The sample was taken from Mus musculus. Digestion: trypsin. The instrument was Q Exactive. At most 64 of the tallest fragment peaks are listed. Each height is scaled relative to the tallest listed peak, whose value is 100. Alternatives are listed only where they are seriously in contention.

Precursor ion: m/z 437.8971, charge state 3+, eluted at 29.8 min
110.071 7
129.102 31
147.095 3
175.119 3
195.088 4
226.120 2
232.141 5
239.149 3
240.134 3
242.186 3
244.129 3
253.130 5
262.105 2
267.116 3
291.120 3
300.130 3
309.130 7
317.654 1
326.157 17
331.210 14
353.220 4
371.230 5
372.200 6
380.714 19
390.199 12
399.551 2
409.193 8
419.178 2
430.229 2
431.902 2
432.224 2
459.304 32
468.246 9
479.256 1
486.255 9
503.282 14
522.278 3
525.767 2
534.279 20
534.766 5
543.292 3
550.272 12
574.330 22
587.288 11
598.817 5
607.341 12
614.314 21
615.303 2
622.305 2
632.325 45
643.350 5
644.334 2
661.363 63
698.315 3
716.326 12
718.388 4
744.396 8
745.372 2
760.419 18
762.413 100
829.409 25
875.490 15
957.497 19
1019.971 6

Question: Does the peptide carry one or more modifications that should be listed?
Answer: The answer is no.

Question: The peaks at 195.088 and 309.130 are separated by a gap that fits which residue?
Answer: Taking the difference yields 114.042, in agreement with asparagine (N), residue mass 114.043.

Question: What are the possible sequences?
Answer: {"HGNQITSDKVGR": "99%"}

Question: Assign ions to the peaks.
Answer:
m/z 175.119: y1
m/z 232.141: y2
m/z 331.210: y3
m/z 459.304: y4
m/z 574.330: y5
m/z 661.363: y6
m/z 762.413: y7
m/z 875.490: y8
m/z 195.088: b2
m/z 309.130: b3
m/z 550.272: b5
m/z 643.350: y6-H2O
m/z 644.334: y6-NH3
m/z 744.396: y7-H2O
m/z 291.120: b3-H2O
m/z 419.178: b4-H2O
m/z 317.654: b6-NH3++
m/z 522.278: a5
m/z 432.224: p-NH3+++
m/z 244.129: internal-DK
m/z 300.130: internal-GNQ
m/z 430.229: internal-QITS
m/z 110.071: imm H

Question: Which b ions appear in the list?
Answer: b2, b3 and b5.

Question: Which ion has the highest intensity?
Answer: At m/z 762.413 the ion is y7, which denotes the last 7 residues (TSDKVGR), charge 1+.

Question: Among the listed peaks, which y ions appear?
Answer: y1, y2, y3, y4, y5, y6, y7 and y8.

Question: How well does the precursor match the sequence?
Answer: Theory gives m/z 437.8970; the error is then +0.3 ppm.